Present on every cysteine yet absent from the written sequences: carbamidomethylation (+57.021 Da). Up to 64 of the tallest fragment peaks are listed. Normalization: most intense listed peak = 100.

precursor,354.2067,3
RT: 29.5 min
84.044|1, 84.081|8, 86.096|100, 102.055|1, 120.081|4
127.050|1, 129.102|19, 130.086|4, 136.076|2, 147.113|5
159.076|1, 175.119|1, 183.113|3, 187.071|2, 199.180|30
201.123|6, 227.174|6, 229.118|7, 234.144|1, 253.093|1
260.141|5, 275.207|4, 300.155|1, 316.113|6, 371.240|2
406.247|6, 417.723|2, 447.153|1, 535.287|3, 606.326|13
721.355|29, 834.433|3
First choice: LLLDAEMKK [very high, 99%]
Modifications: none
Monoisotopic mass: 1059.5998 Da
Precursor error: -1.5 ppm
Bond coverage: 7 of 8
Source protein: Glutathione S-transferase (SMACR_07466, A0A8S8ZD03)
Residues the ladder does not order: none
Peak labels:
Imm-E-H2O 84.044
Imm-K-NH3 84.081
Imm-L/I 86.096
Imm-E 102.055
y1-H2O 129.102
y1-NH3 130.086
y1 147.113
DA-CO internal 159.076
DA internal 187.071
a2 199.180
LD-CO internal 201.123
b2 227.174
LD internal 229.118
MK internal 260.141
y2 275.207
LDA internal 300.155
DAE internal 316.113
y3 406.247
y7²⁺ 417.723
DAEM internal 447.153
y4 535.287
y5 606.326
y6 721.355
y7 834.433

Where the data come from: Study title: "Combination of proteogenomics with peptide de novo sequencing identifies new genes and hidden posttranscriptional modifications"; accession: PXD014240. Sample source (organism): Sordaria macrospora. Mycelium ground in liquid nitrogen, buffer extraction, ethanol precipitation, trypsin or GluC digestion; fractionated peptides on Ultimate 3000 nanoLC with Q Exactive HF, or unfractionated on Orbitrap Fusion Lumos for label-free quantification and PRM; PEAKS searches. Conditions of this sample: strain: R19027 (wild type); genotype: wild type; genome: PRJNA391581; material: mycelium; time: 7 days; medium: BMM liquid medium; method: trypsin digestion, pH 8. Proteins were proteolysed with trypsin.